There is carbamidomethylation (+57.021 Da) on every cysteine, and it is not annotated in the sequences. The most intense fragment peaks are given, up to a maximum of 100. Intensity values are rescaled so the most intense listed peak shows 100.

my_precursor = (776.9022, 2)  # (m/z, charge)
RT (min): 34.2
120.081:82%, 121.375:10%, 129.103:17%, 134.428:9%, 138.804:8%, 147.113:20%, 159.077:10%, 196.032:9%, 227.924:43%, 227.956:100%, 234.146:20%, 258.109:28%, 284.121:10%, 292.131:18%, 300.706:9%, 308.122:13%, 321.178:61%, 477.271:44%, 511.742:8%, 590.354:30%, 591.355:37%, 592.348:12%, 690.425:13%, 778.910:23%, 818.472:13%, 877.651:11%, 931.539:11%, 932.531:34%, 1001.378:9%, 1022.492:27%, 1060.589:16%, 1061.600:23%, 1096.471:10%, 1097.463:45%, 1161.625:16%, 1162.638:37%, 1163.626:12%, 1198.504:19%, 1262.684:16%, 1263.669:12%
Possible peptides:
1. SGFTTQNQVLGVSSK [0.99]
Formula: C66H109N19O24 | Precursor error: +0.4 ppm | Matched intensity: 32% | Backbone bonds with an ion: 7 of 14 | Stretches of unproven order: S1-F3, T4-Q6, N7-V9, G11-V12
Peak annotations:
- imm(F), 120.081
- y_1-H2O, 129.103
- y_1, 147.113
- y_2, 234.146
- b_3, 292.131
- y_3, 321.178
- y_5, 477.271
- y_6, 590.354
- y_9, 931.539

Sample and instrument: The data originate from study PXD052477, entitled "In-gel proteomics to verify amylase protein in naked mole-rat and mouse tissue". The study covers Mus musculus and Heterocephalus glaber. Sample details: extract: in-gel tryptic digest. Protease used: trypsin. Fragmentation was carried out by HCD, with Orbitrap Exploris 480 as the instrument.